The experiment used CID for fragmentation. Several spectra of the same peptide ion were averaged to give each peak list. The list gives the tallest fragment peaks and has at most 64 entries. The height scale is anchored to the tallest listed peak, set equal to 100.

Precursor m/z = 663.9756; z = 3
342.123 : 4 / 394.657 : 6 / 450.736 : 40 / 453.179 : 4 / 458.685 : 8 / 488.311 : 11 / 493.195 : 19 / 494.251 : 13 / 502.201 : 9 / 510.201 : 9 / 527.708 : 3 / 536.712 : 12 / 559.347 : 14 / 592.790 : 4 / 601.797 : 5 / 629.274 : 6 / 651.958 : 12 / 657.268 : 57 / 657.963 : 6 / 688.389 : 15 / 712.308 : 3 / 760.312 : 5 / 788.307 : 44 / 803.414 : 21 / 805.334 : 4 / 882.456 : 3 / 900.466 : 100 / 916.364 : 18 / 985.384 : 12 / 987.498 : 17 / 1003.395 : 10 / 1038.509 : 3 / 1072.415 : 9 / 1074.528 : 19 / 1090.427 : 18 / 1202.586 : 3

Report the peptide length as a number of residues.
Residues: 17.

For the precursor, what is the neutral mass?
The m/z less the proton mass (1.00728), all multiplied by 3, is 1988.905 Da.

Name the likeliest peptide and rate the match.
HEWGFMQSSPDEASLLR
Match probability: 0.99
Next best: none close

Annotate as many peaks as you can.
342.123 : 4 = PDE internal / 394.657 : 6 = b6++ / 450.736 : 40 = y8++ / 453.179 : 4 = b3 / 458.685 : 8 = b7++ / 488.311 : 11 = y4 / 493.195 : 19 = b8-H2O++ / 494.251 : 13 = y9++ / 502.201 : 9 = b8++ / 510.201 : 9 = b4 / 527.708 : 3 = none / 536.712 : 12 = b9-H2O++ / 559.347 : 14 = y5 / 592.790 : 4 = y11-H2O++ / 601.797 : 5 = y11++ / 629.274 : 6 = a5 / 651.958 : 12 = none / 657.268 : 57 = b5 / 657.963 : 6 = parent-H2O+++ / 688.389 : 15 = y6 / 712.308 : 3 = none / 760.312 : 5 = a6 / 788.307 : 44 = b6 / 803.414 : 21 = y7 / 805.334 : 4 = none / 882.456 : 3 = y8-H2O / 900.466 : 100 = y8 / 916.364 : 18 = b7 / 985.384 : 12 = b8-H2O / 987.498 : 17 = y9 / 1003.395 : 10 = b8 / 1038.509 : 3 = none / 1072.415 : 9 = b9-H2O / 1074.528 : 19 = y10 / 1090.427 : 18 = b9 / 1202.586 : 3 = y11

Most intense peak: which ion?
The annotation at m/z 900.466 is y8, which stands for the last 8 residues (PDEASLLR), charge 1+.

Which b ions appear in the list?
b3, b4, b5, b6, b7, b8 and b9.